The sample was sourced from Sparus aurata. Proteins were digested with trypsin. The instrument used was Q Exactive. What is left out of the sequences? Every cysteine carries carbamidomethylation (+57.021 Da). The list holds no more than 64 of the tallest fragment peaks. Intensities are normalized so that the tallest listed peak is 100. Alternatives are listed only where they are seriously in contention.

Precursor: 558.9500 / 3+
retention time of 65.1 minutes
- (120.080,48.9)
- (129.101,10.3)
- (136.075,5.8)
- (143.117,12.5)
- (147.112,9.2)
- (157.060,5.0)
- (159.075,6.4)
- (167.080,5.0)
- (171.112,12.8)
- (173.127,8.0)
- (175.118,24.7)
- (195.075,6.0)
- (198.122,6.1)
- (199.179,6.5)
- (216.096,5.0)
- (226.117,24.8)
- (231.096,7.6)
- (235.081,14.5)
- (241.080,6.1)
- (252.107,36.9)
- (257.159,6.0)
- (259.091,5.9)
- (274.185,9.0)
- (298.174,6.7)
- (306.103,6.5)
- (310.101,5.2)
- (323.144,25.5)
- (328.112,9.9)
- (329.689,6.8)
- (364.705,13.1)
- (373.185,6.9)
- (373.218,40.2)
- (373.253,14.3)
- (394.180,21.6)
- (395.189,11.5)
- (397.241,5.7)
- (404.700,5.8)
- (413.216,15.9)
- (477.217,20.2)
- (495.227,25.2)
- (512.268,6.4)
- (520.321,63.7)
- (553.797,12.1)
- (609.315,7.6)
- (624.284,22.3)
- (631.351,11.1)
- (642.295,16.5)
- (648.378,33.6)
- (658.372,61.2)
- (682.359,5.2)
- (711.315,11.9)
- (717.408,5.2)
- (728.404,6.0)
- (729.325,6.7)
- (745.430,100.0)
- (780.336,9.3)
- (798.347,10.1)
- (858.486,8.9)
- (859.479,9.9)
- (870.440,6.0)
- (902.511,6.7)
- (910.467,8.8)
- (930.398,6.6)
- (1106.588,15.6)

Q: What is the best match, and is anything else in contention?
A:
#1 NHAATFSSNPQFVVR	99%

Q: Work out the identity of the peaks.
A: 120.080: immonium F; 175.118: y1; 198.122: internal PQ-CO; 226.117: internal PQ; 235.081: b2-NH3; 252.107: b2; 257.159: y2-NH3; 274.185: y2; 323.144: b3; 364.705: y6-NH3^2; 373.185: internal PQF; 373.218: y6^2; 373.253: y3; 394.180: b4; 477.217: b5-H2O; 495.227: b5; 520.321: y4; 624.284: b6-H2O; 631.351: y5-NH3; 642.295: b6; 648.378: y5; 711.315: b7-H2O; 728.404: y6-NH3; 729.325: b7; 745.430: y6; 798.347: b8-H2O; 859.479: y7; 930.398: b9

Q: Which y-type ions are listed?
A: y1, y2, y3, y4, y5, y6 and y7.

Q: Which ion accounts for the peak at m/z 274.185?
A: Identity of m/z 274.185: y2 - the last 2 residues (VR), charge 1+.

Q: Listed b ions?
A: b2, b3, b4, b5, b6, b7 and b9.

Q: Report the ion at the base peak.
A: m/z 745.430 is identified as y6, representing the last 6 residues (PQFVVR), charge 1+.